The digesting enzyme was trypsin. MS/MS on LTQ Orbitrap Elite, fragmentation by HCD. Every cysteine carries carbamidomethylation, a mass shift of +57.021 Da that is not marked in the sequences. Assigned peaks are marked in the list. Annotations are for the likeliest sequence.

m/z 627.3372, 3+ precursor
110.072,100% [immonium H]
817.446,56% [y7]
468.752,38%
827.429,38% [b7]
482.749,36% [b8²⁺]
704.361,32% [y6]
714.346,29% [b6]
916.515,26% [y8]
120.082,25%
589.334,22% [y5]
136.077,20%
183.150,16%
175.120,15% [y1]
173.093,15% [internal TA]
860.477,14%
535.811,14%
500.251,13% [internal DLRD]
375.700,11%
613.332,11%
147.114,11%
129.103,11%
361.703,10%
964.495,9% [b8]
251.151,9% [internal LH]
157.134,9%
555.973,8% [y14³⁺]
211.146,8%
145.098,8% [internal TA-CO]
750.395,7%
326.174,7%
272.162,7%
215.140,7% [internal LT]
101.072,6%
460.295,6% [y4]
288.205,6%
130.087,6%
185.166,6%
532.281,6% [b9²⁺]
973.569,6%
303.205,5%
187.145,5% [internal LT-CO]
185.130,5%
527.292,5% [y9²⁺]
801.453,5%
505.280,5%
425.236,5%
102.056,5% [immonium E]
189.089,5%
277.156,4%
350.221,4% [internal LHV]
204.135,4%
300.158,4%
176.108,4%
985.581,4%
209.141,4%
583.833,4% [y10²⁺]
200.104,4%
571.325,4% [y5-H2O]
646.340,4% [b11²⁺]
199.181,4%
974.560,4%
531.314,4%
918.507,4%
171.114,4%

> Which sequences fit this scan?
VDLRDDLHVLDELTAR (99%)
Looks chimeric with: LAPLDTILDVGK, 2+, precursor 627.87. Ions: 147.11 y1, 185.13 b2, 204.14 y2, 303.21 y3, 531.31 y5, 860.48 y8, 973.57 y9